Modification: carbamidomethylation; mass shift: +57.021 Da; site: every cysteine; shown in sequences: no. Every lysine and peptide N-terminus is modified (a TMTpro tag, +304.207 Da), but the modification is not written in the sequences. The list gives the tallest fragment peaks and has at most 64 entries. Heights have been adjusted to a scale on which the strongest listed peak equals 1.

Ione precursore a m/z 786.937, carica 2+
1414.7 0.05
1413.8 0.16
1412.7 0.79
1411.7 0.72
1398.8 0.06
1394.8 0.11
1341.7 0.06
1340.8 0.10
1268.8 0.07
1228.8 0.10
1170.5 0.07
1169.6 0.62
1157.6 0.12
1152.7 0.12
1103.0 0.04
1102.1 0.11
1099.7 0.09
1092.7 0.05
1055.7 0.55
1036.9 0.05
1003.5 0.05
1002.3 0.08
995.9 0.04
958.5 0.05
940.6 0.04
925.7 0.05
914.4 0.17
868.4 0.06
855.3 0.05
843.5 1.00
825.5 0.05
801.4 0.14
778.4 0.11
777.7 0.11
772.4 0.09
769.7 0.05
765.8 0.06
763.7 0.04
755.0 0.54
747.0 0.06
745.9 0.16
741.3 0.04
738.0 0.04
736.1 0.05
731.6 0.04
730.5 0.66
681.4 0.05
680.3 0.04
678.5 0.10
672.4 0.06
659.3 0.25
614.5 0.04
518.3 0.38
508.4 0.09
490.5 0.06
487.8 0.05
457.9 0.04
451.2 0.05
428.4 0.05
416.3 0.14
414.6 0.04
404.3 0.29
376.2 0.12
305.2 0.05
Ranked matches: {"VNPDAIGGEALGR": "confident, 99%"}
Molecular formula: C61[13C]7H114N18[15N]2O22
Taxon: Mus musculus
Precursor neutral mass: 1571.859 Da
Residues the ladder does not order: G7-E9, L11-G12
Ions assigned:
mz,ion
843.5,y9
730.5,b4
1169.6,y12
1055.7,y11
518.3,b2
404.3,b1
659.3,y7
801.4,b5
416.3,y4
1157.6,b9
376.2,a1
777.7,precursor-H2O++
1228.8,b10
772.4,y8
1170.5,y12 M+1
1398.8,b12
490.5,a2
958.5,y10
825.5,y9-H2O
940.6,y10-H2O
731.6,b4 M+1

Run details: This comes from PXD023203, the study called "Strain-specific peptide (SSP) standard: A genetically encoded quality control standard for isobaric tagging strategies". The biological source of the sample is Mus musculus. Experimental condition: material: liver; mixed channels: liver from 8 mouse strains (129S1/SvImJ, A/J, C57BL/6J, CAST/EiJ, NOD/ShiLtJ, NZO/HlLtJ, PWK/PhJ, WSB/EiJ). The digestion used trypsin. MS/MS on Orbitrap Eclipse, fragmentation by CID. The fragment scans are low resolution (about ±0.5 m/z).